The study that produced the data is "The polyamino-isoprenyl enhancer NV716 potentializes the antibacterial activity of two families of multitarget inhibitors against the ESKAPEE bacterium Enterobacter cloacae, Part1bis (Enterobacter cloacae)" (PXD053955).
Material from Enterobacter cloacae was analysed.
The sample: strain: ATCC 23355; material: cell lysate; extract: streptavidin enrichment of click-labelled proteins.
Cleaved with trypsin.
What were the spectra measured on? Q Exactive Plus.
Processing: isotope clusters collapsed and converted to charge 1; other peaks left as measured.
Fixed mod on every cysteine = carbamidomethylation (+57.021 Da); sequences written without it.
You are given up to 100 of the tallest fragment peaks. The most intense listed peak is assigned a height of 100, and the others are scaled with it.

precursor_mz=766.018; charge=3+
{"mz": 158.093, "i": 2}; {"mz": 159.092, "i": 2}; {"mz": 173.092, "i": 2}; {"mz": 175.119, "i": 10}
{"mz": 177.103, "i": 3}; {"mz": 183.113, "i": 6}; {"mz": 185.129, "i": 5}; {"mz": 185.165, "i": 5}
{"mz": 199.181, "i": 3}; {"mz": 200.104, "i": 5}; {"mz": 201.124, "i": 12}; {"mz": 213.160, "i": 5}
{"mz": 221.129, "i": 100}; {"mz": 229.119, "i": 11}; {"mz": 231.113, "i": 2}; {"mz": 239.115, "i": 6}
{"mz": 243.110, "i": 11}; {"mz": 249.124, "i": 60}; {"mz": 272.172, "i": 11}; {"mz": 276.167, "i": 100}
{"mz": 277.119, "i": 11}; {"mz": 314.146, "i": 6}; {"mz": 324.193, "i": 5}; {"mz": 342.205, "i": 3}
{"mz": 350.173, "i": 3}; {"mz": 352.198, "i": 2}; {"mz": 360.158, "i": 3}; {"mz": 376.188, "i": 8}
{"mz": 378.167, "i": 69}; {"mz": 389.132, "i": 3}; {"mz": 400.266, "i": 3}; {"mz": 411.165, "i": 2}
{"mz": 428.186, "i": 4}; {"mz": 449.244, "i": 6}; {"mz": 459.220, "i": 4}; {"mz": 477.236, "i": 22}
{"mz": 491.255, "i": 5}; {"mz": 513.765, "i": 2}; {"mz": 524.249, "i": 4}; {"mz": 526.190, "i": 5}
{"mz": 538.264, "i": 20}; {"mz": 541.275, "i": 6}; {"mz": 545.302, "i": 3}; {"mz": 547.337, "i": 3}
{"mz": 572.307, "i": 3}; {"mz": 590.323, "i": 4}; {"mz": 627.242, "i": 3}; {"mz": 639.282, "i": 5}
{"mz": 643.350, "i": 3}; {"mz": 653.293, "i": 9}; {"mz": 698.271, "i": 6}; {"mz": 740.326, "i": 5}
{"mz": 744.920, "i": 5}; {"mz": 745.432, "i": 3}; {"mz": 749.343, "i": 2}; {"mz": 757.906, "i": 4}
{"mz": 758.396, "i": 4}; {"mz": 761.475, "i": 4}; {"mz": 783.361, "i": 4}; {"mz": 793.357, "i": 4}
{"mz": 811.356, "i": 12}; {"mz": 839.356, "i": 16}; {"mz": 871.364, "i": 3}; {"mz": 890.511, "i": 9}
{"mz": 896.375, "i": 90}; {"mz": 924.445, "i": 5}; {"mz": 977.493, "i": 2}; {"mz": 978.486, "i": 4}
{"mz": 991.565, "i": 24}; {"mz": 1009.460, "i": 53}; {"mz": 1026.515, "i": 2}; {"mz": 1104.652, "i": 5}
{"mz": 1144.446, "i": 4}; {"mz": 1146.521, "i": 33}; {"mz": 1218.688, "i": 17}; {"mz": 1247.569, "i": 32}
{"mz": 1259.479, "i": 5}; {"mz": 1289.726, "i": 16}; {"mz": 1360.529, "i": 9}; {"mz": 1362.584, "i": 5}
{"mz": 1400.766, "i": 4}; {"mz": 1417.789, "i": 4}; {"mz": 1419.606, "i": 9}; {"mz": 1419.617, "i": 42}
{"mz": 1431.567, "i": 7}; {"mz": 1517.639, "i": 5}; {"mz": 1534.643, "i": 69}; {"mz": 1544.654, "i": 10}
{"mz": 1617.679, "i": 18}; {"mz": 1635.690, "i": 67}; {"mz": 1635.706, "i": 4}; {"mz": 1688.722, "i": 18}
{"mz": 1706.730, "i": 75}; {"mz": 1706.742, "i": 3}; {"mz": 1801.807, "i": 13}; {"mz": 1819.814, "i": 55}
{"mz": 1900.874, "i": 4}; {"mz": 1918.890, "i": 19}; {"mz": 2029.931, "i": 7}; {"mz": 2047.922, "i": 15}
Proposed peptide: TFEVLATN[Deamidated]GDTHLGGEDFDTR (99%)
PTMs: deamidation on N8
Theoretical neutral mass: 2295.0291 Da
Bonds covered: 17 of 20
Residues the ladder does not order: T1-F2, G15-E16, F18-D19
Ion assignments: 158.09 (y1-17), 173.09 (internal AT), 175.12 (y1), 185.13 (internal LA), 185.17 (internal VL-28), 201.12 (internal EV-28), 213.16 (internal VL), 221.13 (a2), 229.12 (internal EV), 231.11 (b2-18), 239.12 (internal TH), 249.12 (b2), 276.17 (y2), 277.12 (internal FE), 324.19 (internal EVL-18), 342.21 (internal EVL), 350.17 (a3), 352.20 (internal THL), 360.16 (b3-18), 376.19 (internal FEV), 378.17 (b3), 389.13 (internal TN[Deamidated]GD), 411.17 (internal GDTH), 449.24 (a4), 459.22 (b4-18), 477.24 (b4), 538.26 (y4), 572.31 (b5-18), 590.32 (b5), 643.35 (b6-18), 653.29 (y5), 749.34 (b15-17^2+), 839.36 (y7), 896.38 (y8), 1009.46 (y9), 1146.52 (y10), 1247.57 (y11), 1362.58 (y12), 1419.62 (y13), 1534.64 (y14), 1617.68 (y15-18), 1635.69 (y15), 1688.72 (y16-18), 1706.73 (y16), 1801.81 (y17-18), 1819.81 (y17), 1900.87 (y18-18), 1918.89 (y18), 2029.93 (y19-18), 2047.92 (y19)